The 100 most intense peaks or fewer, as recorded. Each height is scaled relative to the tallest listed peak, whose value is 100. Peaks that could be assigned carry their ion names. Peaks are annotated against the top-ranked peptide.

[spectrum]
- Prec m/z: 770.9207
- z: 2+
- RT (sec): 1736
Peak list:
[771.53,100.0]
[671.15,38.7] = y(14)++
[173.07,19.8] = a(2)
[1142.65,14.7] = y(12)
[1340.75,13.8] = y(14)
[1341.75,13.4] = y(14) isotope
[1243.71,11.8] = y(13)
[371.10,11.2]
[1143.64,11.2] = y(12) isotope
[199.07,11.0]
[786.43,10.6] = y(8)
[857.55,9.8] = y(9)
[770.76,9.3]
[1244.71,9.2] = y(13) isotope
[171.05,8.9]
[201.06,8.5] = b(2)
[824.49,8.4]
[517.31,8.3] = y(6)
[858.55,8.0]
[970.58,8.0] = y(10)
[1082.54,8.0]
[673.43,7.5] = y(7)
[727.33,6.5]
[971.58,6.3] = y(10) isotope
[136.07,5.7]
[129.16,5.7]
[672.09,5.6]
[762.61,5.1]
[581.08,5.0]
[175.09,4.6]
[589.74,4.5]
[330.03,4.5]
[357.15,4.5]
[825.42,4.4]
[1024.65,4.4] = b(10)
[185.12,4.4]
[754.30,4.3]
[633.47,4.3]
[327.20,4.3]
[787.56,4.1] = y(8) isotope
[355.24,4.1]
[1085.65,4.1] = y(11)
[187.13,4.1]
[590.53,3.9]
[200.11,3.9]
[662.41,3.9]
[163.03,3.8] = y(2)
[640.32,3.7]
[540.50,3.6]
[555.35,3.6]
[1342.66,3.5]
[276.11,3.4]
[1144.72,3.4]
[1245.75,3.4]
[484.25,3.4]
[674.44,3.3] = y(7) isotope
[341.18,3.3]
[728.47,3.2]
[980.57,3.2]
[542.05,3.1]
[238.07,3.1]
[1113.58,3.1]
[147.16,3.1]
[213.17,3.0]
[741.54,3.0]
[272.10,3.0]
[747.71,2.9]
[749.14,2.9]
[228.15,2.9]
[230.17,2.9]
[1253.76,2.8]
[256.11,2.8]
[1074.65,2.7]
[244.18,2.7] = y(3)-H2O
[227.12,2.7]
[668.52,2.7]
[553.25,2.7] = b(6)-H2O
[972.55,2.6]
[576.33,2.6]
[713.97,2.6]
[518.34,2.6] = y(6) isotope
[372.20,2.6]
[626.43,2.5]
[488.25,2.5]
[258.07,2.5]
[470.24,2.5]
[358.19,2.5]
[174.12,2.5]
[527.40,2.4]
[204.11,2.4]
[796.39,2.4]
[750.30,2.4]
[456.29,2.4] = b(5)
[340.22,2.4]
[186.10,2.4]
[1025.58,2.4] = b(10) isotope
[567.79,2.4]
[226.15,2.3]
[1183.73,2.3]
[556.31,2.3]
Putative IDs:
1) TVPTGDLALRPGTVSG - 0.99
Mods: none
Elemental formula: C66H113N19O23
Calculated monoisotopic mass: 1539.8257 Da
Error: +0.8 ppm
Protein's organism: Mus musculus
Observed mass: 1539.827 Da
Specificity: one end was not made by the enzyme
Order not fixed by the main ion series: T1-V2, P11-V14, S15-G16

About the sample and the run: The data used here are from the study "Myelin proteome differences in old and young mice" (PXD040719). The analysed material came from Mus musculus. Enzyme used for proteolysis: trypsin. Peptides were fragmented with HCD and the spectra were recorded on Orbitrap Fusion Lumos. Low-resolution MS/MS; allow 0.5 m/z on fragment masses.